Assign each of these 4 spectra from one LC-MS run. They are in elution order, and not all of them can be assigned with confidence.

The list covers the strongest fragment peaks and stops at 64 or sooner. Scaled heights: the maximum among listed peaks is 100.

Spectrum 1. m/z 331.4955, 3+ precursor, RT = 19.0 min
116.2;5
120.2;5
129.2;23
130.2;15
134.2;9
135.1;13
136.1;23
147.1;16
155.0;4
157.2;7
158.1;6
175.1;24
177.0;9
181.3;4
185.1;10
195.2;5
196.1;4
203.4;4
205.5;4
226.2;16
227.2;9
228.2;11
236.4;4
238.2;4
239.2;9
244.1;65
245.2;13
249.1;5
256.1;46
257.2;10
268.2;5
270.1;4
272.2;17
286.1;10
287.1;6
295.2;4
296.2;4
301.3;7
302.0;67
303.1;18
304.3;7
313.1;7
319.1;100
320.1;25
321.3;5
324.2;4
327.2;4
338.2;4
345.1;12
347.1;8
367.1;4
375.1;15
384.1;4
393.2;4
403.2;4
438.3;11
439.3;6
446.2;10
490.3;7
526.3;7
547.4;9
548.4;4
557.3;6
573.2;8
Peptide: not identified

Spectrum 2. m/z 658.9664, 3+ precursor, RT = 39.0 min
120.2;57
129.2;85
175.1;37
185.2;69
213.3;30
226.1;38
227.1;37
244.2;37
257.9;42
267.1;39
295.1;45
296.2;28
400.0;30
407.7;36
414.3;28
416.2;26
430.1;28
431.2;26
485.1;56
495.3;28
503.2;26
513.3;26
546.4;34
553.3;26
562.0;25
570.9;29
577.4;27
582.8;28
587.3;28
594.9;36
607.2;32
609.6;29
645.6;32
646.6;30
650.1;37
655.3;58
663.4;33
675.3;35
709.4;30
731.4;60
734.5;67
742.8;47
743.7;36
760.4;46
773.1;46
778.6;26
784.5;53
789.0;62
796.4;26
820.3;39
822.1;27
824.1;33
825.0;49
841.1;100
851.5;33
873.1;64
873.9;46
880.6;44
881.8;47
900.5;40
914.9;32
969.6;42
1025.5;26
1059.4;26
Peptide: no confident match

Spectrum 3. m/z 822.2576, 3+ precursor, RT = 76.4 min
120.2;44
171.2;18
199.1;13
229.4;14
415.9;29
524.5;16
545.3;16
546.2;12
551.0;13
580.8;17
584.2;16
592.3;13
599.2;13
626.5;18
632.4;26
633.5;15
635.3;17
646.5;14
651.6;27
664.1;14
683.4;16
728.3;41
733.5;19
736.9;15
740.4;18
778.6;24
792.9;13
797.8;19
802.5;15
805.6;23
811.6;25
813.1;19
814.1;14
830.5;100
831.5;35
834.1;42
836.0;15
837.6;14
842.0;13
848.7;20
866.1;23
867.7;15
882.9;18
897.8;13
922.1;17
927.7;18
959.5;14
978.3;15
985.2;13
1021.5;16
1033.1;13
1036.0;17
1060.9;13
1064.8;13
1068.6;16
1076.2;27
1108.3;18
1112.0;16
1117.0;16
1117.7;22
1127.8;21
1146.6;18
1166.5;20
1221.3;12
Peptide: none found

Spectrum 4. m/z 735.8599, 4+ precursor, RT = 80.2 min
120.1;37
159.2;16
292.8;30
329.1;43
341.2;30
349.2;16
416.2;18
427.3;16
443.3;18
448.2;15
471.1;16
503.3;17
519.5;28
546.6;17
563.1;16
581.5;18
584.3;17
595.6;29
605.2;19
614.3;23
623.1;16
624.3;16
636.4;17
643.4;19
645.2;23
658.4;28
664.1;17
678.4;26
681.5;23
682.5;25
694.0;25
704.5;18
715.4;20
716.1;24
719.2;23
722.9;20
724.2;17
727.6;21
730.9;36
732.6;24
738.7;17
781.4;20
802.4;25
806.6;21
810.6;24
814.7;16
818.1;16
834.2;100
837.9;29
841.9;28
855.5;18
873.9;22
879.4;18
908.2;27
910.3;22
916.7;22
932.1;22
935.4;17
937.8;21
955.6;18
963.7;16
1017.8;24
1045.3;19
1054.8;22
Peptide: not identified

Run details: Sample species: Methylorubrum extorquens PA1. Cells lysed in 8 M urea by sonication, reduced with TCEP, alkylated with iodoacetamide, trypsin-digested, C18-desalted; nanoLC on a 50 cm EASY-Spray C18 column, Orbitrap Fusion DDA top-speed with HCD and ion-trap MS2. Experimental condition: strain: PA1; material: bacterial cells. Proteins were cut into peptides with trypsin. Run on Orbitrap Fusion, fragmented with HCD. Fragment masses are of low resolution, good to about 0.5 m/z.